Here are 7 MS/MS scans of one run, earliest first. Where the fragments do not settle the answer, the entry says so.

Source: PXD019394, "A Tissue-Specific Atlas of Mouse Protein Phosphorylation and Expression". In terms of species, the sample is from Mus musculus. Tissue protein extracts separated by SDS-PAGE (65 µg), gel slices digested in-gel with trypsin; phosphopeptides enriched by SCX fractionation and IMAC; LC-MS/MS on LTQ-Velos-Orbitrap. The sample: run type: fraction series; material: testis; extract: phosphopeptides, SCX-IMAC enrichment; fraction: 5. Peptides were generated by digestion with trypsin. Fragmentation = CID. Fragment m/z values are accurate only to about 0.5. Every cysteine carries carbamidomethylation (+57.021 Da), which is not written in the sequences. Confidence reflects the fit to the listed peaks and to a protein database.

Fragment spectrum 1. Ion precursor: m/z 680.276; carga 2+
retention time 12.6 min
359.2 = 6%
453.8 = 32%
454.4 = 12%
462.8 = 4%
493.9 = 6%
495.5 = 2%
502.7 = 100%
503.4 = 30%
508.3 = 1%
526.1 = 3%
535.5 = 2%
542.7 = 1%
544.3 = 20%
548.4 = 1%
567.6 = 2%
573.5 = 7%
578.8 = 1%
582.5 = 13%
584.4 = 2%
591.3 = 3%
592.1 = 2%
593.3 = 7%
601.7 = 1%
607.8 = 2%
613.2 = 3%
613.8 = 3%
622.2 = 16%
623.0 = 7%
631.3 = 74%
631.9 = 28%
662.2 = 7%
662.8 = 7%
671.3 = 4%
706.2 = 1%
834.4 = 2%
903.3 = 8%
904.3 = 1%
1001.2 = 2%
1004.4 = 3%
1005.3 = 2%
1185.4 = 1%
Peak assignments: 359.2 -> y3 +PSR | 526.1 -> y4 +S[Phospho] | 454.4 -> y7^2+ +PRQ | 1004.4 -> y8 +P | 502.7 -> y8^2+ | 706.2 -> b6 | 834.4 -> b7 +Q | 1001.2 -> b8 +S[Phospho] | 453.8 -> y8-H3PO4^2+ | 903.3 -> b8-H3PO4 | 544.3 -> b10-H3PO4^2+ or y9-H3PO4^2+ | 631.3 -> precursor-H3PO4^2+ | 671.3 -> precursor-H2O^2+ | 904.3 -> b8-H3PO4 M+1 | 1005.3 -> y8 M+1
Proposed sequence: SST[Phospho]PPRQS[Phospho]PSR
Confidence: 90%
Alternatives: S[Phospho]STPPRQS[Phospho]PSR [5%]
Too few site-determining ions to place the modification firmly.
Molecular formula: C48H84N18O24P2 | Theoretical neutral mass: 1358.5381 Da | Backbone bonds with an ion: 5 of 10

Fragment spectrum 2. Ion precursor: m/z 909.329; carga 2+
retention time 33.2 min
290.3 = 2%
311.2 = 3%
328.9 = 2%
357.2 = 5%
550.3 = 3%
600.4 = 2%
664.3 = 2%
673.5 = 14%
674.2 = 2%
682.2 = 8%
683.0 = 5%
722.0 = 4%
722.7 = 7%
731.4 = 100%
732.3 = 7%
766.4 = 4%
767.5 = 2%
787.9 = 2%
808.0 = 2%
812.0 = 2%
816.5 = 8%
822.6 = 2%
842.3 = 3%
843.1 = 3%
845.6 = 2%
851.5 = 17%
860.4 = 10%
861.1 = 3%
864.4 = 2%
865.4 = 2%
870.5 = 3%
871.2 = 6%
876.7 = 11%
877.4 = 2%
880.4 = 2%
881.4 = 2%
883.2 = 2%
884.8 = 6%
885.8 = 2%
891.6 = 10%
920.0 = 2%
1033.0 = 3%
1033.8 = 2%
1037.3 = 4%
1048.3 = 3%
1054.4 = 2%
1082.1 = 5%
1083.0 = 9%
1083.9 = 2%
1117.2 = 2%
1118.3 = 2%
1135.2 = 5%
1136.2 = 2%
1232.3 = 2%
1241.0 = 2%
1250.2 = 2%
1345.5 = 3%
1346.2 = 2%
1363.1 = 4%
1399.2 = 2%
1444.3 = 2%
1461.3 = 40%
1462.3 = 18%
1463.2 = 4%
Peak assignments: 766.4 -> y6 | 1048.3 -> y8 +S[Phospho]D | 1135.2 -> y9 +S | 1461.3 -> y12 +PND | 731.4 -> y12^2+ | 816.5 -> y14^2+ +GI | 357.2 -> b4 | 1037.3 -> y9-H3PO4 | 1118.3 -> y9-NH3 | 673.5 -> y11-H2O^2+ | 682.2 -> y12-H3PO4^2+ | 860.4 -> precursor-H3PO4^2+ | 767.5 -> y6 M+1 | 1136.2 -> y9 M+1 | 1462.3 -> y12 M+1
Proposed sequence: ADGIPNDSS[Phospho]DSEMEDR
Confidence: 90%
Alternatives: ADGIPNDS[Phospho]SDSEMEDR [10%]
Too few site-determining ions to place the modification firmly.
Molecular formula: C66H105N20O36PS | Theoretical neutral mass: 1816.6459 Da | Backbone bonds with an ion: 5 of 15

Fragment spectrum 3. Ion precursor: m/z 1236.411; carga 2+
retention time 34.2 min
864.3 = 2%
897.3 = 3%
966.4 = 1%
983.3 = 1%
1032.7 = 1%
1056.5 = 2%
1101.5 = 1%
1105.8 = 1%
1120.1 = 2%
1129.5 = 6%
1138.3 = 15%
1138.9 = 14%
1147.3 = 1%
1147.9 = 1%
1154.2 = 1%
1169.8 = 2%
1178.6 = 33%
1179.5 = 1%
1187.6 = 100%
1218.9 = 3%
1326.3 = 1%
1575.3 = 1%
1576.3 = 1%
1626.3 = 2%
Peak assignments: 897.3 -> b8 | 1129.5 -> y11-NH3 | 966.4 -> b9-H3PO4 | 1187.6 -> precursor-H3PO4^2+
Proposed sequence: [Acetyl]-MHGHGGYDS[Phospho]DFS[Phospho]DDEQGGGSSK
Confidence: 55%
Alternatives: [Acetyl]-MHGHGGYDS[Phospho]DFSDDEQGGGS[Phospho]SK [15%]; [Acetyl]-MHGHGGYDS[Phospho]DFSDDEQGGGSS[Phospho]K [15%]; another sequence or form [15%]
Too few site-determining ions to place the modification firmly.

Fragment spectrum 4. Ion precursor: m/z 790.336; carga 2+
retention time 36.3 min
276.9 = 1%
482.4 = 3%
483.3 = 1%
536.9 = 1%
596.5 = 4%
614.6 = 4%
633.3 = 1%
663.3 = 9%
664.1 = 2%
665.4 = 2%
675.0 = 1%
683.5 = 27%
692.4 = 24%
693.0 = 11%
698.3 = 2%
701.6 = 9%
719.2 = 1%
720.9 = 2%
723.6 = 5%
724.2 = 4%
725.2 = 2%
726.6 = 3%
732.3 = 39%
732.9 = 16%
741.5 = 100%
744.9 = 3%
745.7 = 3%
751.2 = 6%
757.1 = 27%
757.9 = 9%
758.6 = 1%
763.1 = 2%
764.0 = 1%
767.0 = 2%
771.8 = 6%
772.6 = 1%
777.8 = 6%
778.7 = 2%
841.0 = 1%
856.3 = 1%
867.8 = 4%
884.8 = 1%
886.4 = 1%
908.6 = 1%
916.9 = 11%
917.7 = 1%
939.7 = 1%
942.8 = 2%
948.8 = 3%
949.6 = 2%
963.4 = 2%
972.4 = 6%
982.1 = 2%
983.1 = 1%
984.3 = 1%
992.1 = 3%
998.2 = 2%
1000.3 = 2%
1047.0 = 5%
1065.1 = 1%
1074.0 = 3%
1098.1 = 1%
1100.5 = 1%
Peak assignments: 482.4 -> y4 | 596.5 -> y5 +N | 663.3 -> y11^2+ | 665.4 -> y6-H3PO4 | 886.4 -> b8-H3PO4 | 741.5 -> precursor-H3PO4^2+ | 483.3 -> y4 M+1
Proposed sequence: SS[Phospho]PQHSLS[Phospho]NPLPR
Confidence: 55%
Alternatives: S[Phospho]SPQHSLS[Phospho]NPLPR [20%]; SS[Phospho]PQHS[Phospho]LSNPLPR [15%]; S[Phospho]SPQHS[Phospho]LSNPLPR [5%]
Too few site-determining ions to place the modification firmly.

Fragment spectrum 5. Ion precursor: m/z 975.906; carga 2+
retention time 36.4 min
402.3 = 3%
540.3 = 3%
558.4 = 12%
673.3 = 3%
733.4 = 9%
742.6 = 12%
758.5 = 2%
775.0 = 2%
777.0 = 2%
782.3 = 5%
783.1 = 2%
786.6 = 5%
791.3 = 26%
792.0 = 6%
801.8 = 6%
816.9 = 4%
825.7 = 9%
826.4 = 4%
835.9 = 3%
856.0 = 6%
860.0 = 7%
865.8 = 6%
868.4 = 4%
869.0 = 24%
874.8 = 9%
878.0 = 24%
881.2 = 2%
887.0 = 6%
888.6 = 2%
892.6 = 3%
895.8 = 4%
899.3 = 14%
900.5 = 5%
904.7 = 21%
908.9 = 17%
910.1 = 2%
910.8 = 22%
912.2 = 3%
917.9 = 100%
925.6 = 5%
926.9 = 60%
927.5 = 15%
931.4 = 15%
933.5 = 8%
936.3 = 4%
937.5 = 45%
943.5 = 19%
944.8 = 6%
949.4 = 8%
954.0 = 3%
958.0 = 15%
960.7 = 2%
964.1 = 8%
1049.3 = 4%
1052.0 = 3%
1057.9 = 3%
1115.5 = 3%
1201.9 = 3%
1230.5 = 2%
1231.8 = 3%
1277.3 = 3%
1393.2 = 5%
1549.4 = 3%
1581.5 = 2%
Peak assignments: 402.3 -> y4 | 558.4 -> y5 +R | 673.3 -> y6 +D | 786.6 -> y7 +L | 899.3 -> y8 +L | 1115.5 -> y10 +TD | 791.3 -> y14^2+ | 874.8 -> y15^2+ +S[Phospho] | 925.6 -> y16^2+ +T | 937.5 -> b8 | 540.3 -> y5-H2O | 742.6 -> y14-H3PO4^2+ | 775.0 -> b14-H3PO4^2+ | 926.9 -> precursor-H3PO4^2+
Proposed sequence: TTS[Phospho]PSS[Phospho]DTDLLDRPASK
Confidence: 50%
Alternatives: TTS[Phospho]PS[Phospho]SDTDLLDRPASK [35%]; TTSPS[Phospho]S[Phospho]DTDLLDRPASK [10%]
Too few site-determining ions to place the modification firmly.

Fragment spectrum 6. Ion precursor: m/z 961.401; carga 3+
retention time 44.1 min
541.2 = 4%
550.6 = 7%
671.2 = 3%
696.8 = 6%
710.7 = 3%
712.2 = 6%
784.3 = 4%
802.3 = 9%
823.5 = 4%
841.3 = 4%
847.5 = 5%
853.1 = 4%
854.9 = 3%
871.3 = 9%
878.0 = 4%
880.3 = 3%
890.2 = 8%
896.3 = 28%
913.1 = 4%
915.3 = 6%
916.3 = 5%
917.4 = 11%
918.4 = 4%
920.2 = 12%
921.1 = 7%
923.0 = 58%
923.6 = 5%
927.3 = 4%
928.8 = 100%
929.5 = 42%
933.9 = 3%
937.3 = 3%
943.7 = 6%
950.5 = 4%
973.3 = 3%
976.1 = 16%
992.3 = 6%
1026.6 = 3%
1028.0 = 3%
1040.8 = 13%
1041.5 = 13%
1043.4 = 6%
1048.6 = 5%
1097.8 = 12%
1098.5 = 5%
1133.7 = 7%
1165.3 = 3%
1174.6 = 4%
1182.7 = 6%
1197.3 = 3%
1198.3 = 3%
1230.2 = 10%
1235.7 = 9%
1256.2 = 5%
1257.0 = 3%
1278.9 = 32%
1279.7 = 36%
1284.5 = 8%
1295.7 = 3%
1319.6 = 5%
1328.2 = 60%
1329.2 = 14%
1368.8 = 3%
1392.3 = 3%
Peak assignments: 712.2 -> y6 | 841.3 -> y7 +E | 920.2 -> y15^2+ | 1040.8 -> y17^2+ +LQ | 1097.8 -> y18^2+ +I | 1182.7 -> y20^2+ +GL | 1256.2 -> y21^2+ +M[Oxidation] | 1284.5 -> y22^2+ +G | 1328.2 -> y23^2+ +S | 802.3 -> b8 | 871.3 -> y15-H3PO4^2+ | 1048.6 -> y18-H3PO4^2+ | 1133.7 -> y20-H3PO4^2+ | 1278.9 -> y23-H3PO4^2+ | 1235.7 -> b22^2+ or y22-H3PO4^2+ | 928.8 -> precursor-H3PO4^3+
Proposed sequence: VQSGM[Oxidation]GLILQGYES[Phospho]GS[Phospho]EEEGEIHEK
Confidence: 65%
Alternatives: VQSGM[Oxidation]GLILQGY[Phospho]ES[Phospho]GSEEEGEIHEK [15%]; VQSGM[Oxidation]GLILQGY[Phospho]ESGS[Phospho]EEEGEIHEK [15%]
Too few site-determining ions to place the modification firmly.

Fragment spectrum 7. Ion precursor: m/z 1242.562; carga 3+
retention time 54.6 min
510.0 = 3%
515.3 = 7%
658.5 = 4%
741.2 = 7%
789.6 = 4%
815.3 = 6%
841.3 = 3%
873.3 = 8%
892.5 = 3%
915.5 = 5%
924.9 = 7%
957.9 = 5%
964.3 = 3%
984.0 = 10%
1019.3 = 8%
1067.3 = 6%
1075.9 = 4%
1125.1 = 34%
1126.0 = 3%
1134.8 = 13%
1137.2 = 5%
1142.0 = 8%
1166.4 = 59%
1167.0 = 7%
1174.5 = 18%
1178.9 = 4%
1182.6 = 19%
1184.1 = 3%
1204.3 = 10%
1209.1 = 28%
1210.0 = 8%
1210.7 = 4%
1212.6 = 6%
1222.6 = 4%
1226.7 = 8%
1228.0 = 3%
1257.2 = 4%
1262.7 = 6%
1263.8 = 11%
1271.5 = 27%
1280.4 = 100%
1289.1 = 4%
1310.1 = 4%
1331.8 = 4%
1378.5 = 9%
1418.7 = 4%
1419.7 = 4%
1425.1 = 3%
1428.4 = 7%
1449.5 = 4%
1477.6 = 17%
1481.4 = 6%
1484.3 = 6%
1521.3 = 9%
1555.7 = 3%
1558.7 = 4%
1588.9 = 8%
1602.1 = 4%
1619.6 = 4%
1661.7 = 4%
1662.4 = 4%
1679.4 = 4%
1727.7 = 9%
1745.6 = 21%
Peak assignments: 1481.4 -> y12 | 1745.6 -> y14 +S[Phospho]P | 873.3 -> y14^2+ | 1125.1 -> y19^2+ | 1174.5 -> y20^2+ +V | 1280.4 -> y22^2+ +PD | 1166.4 -> b11 | 1263.8 -> b12 +P | 1378.5 -> b13 +D | 1477.6 -> b14 +V | 1661.7 -> b16 +PS | 1228.0 -> b23^2+ | 984.0 -> y17-H3PO4^2+ | 1075.9 -> y19-H3PO4^2+ | 1178.9 -> b23-H3PO4^2+ | 1262.7 -> b24-H3PO4^2+ | 1425.1 -> b27-H3PO4^2+ | 1271.5 -> y10 or y22-H2O^2+
Proposed sequence: LAALKDEPQTVPDVPSFGDS[Phospho]PPLS[Phospho]PIDMDTQER
Confidence: 55%
Alternatives: LAALKDEPQTVPDVPSFGDS[Phospho]PPLSPIDMDT[Phospho]QER [40%]
Too few site-determining ions to place the modification firmly.